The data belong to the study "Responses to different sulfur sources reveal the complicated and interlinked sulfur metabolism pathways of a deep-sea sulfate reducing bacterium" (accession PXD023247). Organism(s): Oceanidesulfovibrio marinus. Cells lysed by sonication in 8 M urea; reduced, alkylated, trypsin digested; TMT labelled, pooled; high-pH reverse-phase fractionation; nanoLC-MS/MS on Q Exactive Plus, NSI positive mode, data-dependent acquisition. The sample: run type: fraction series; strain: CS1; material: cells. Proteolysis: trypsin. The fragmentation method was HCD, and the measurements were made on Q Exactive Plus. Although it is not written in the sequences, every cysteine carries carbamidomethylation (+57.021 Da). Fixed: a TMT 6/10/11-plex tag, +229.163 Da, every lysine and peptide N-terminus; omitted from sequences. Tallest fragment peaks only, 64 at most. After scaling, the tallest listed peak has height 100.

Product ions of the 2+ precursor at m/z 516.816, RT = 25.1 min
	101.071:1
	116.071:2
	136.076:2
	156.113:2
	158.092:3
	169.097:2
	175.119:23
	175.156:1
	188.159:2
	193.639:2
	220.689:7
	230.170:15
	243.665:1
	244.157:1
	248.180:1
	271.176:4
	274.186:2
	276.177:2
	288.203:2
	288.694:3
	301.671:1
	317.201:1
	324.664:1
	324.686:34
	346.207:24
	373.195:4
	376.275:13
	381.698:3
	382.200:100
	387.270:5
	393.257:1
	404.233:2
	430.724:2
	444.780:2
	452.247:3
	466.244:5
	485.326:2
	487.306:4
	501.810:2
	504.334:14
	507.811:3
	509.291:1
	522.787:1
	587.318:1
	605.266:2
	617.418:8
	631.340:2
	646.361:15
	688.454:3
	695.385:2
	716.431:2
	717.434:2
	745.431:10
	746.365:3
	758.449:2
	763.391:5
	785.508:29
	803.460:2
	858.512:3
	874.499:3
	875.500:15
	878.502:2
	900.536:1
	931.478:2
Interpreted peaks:
- 175.119: y1
- 288.203: y2
- 387.270: y3
- 716.431: y6
- 317.201: b1
- 404.233: b2
- 646.361: b4
- 745.431: b5
- 858.512: b6
- 158.092: y1-17
- 271.176: y2-17
- 717.434: a5
- 507.811: p-18(2+)
- 230.170: tag ion
Matches:
#1 SSLEVIR [almost certain, 98%]
Modified residues: only the fixed ones; Elemental formula: C42[13C]4H82N11[15N]O14; Theoretical neutral mass: 1031.6178 Da; Explained intensity: 22%; Cleavages seen: 5 of 6; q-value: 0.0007; Precursor neutral mass: 1031.617 Da; Residues whose order the peaks leave open: L3-E4
Probably mixed in: RFDDPALQK [z=3] - y1 376.275, y2 504.334, y3 617.418, y4 688.454, b4 763.391, y5 785.508, y6 900.536, b6 931.478